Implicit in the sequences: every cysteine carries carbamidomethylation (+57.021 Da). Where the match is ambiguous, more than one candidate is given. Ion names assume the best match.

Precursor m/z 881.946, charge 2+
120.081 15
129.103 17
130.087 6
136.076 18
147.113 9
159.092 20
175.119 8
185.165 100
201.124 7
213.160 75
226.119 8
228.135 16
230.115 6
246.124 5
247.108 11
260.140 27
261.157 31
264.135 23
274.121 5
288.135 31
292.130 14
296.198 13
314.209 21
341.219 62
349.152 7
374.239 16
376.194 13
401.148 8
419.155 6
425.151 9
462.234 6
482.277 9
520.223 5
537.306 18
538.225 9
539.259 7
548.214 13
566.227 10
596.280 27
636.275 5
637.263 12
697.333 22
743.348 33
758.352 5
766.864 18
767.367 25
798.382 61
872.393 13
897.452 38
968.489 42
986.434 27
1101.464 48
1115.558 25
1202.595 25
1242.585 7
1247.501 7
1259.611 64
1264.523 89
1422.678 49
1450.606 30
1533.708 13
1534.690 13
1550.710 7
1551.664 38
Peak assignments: 120.081 (imm F), 129.103 (y1-H2O), 130.087 (y1-NH3), 136.076 (imm Y), 147.113 (y1), 185.165 (a2), 201.124 (internal VT), 213.160 (b2), 228.135 (internal VQ), 261.157 (y2), 264.135 (internal QY-CO), 292.130 (internal QY), 341.219 (b3), 349.152 (internal QYG), 374.239 (y3), 425.151 (internal TCY), 537.306 (y4), 697.333 (y5), 766.864 (y13-H2O++), 767.367 (y13-H2O++ isotope), 798.382 (y6), 897.452 (y7), 968.489 (y8), 1115.558 (y9), 1202.595 (y10), 1242.585 (y11-NH3), 1259.611 (y11), 1422.678 (y12), 1533.708 (y13-NH3)
Sequence: LVQYGSFAVTCYLNK (99%)
Modifications: only the fixed ones | Calculated mass: 1761.8760 Da | Share of listed intensity explained: 58% | Bonds covered: 13 of 14 | Protein's organism: Danio rerio
Apparently also in the isolation window: LVTWYDNEFGYSNR, charge 2, m/z 882.41; its peaks: 175.119 (y1), 314.209 (b3), 376.194 (y3), 539.259 (y4), 596.280 (y5), 743.348 (y6), 872.393 (y7), 986.434 (y8), 1101.464 (y9), 1264.523 (y10), 1450.606 (y11)

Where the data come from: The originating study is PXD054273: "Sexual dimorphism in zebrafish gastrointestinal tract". The sample derives from Danio rerio. Experimental condition: material: gastrointestinal tract. The enzyme used for digestion was trypsin. MS2 spectra: HCD, acquired on Q Exactive HF.